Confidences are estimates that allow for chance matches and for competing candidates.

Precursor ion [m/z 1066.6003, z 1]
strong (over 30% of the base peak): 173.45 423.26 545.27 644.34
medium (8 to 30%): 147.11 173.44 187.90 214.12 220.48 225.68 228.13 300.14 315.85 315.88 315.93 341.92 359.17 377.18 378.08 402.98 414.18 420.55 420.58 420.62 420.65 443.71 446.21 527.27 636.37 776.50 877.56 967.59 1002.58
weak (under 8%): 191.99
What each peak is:
ion	m/z
y1	147.11
internal MLN	359.17
internal NVY	377.18
y3	423.26
internal SMLN	446.21
b5-18	527.27
b5	545.27
y5	636.37
b6	644.34
Possible peptides:
#1 VSMLNVYLK 95%
PTMs: none | Formula: C49H83N11O13S | Precursor error: +3.5 ppm | Intensity explained: 35% | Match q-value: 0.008 | Source protein: Cytochrome c oxidase subunit 6A1, mitochondrial (COX6A1, P12074) | Protein's organism: Homo sapiens | Measured neutral mass: 1065.593 Da | Residues the ladder does not order: V1-L4, Y7-L8

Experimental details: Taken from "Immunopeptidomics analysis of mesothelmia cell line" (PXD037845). This one is from Homo sapiens. Enzyme field: none; sample not digested. Acquisition instrument: Orbitrap Fusion.